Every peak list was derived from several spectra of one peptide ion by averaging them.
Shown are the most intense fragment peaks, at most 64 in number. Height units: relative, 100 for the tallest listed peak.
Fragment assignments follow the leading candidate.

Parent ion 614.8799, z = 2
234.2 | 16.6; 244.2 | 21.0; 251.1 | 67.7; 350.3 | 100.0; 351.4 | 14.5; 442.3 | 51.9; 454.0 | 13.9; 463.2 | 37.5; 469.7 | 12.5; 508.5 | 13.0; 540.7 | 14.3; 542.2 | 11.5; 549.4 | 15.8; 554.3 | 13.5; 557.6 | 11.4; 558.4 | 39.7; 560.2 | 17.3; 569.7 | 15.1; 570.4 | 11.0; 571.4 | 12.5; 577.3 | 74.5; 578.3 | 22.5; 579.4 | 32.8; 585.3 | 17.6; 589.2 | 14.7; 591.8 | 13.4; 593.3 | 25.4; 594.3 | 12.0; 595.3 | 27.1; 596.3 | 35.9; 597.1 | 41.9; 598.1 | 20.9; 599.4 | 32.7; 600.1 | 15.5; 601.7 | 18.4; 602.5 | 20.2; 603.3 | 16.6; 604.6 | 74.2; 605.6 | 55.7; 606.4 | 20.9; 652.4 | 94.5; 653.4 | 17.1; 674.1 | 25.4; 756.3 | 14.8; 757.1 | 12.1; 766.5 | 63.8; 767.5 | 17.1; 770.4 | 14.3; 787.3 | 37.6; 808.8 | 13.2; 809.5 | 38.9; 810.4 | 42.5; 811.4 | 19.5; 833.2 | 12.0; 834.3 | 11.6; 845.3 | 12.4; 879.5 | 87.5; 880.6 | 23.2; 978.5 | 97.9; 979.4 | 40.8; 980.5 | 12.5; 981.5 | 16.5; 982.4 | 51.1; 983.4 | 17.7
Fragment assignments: 442.3 = y4, 652.4 = y6, 766.5 = y7, 879.5 = y8, 978.5 = y9, 558.4 = y10^2, 251.1 = b2, 350.3 = b3, 463.2 = b4, 577.3 = b5, 787.3 = b7, 560.2 = b5-NH3, 770.4 = b7-NH3, 351.4 = b3+i, 578.3 = b5+i, 653.4 = y6+i, 767.5 = y7+i, 880.6 = y8+i, 979.4 = y9+i
Peptide call: IHVINPIPLGR, probability 0.99
Elemental formula: C57H97N17O13
Intensity explained: 48%
Backbone bonds with an ion: 6 of 10
Order not shown by the fragments: P6-I7, P8-R11

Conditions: Source organism: Schizosaccharomyces pombe. Tandem mass spectra were obtained by CID. The fragment scans are low resolution (about ±0.5 m/z).